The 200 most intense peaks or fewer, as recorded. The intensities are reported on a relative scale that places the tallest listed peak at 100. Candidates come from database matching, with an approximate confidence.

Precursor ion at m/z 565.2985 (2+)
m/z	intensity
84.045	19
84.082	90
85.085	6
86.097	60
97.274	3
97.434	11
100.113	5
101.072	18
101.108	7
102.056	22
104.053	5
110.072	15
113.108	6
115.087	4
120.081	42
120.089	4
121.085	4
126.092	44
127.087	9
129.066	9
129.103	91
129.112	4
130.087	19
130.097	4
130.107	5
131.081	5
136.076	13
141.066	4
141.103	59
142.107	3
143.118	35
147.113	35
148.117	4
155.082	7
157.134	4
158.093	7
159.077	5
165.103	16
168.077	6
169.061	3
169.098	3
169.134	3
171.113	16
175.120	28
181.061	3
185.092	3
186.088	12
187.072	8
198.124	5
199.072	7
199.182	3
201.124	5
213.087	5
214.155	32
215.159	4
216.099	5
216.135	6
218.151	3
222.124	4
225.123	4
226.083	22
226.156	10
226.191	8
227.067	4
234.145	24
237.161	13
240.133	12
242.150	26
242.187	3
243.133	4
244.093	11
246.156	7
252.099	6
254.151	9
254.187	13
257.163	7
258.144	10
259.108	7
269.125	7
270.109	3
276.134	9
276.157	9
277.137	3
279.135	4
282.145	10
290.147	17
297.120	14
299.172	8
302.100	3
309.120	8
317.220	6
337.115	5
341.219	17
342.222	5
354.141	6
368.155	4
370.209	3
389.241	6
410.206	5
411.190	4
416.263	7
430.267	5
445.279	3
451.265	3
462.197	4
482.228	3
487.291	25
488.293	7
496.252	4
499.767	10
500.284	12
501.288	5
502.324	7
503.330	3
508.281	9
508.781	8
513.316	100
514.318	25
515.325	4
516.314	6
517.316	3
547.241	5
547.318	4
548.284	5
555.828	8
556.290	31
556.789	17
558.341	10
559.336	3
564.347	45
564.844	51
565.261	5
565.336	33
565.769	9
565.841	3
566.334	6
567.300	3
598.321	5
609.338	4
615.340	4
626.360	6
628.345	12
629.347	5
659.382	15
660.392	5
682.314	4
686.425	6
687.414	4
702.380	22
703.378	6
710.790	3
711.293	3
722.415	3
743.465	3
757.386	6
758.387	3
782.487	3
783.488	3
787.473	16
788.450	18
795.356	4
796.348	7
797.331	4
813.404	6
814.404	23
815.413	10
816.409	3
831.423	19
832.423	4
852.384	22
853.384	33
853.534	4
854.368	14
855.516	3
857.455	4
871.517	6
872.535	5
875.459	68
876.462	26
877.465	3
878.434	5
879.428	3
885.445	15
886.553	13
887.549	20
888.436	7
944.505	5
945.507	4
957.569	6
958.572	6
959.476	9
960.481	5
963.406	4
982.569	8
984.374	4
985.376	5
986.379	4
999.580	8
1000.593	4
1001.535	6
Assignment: QGLESQGPVSK [firm, 99%]
PTMs: none; Elemental formula: C47H80N14O18; Mass error: +4.4 ppm; Backbone bonds with an ion: 8 of 10; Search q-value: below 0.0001; Source protein: Transmembrane protein 161B (Tmem161b, Q8C2L6); Location: 215-225; Taxon: Mus musculus
Peaks accounted for: y1 +K (147.113); y2 +S (234.145); y4 +PV (430.267); y5 +G (487.291); y7 +SQ (702.380); y8 +E (831.423); y9 +L (944.505); y10 +G (1001.535); b2 +QG (186.088); b3 +L (299.172); y1-H2O (129.103); y1-NH3 (130.087); y2-H2O (216.135); y6-NH3 (598.321); y8-H2O (813.404); y8-NH3 (814.404); b2-H2O (168.077); b2-NH3 (169.061); b3-NH3 (282.145); b4-H2O (410.206); b4-NH3 (411.190); b7-H2O (682.314); b9-H2O (878.434); a1 (101.072); a2 (158.093); prec-H2O^2 (556.290); internal-GPV (254.151); Imm-E-H2O (84.045); Imm-K-NH3 (84.082); Imm-L/I (86.097); Imm-K (101.108); Imm-E (102.056); Imm-K-NH3 13C (85.085); y1 13C (148.117); y5 13C (488.293); prec-H2O^2 13C (556.789); y7 13C (703.378); y8-NH3 13C (815.413); y8 13C (832.423); y9 13C (945.507)

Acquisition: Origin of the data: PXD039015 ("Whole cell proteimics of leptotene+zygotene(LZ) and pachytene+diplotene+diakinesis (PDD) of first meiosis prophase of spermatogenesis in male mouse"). Sample from Mus musculus. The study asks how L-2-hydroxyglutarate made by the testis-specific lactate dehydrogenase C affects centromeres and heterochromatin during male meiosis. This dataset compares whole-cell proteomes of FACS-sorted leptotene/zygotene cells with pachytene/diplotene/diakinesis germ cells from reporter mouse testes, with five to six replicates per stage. FACS-sorted germ cells lysed in 5% SDS, reduced, alkylated, trypsin digested on S-Trap, StageTip desalted; nanoLC C18 120-min gradient, Q Exactive Plus data-dependent HCD top15, label-free quantification. Digestion enzyme: trypsin. Peptides were fragmented with HCD and the spectra were recorded on Q Exactive Plus.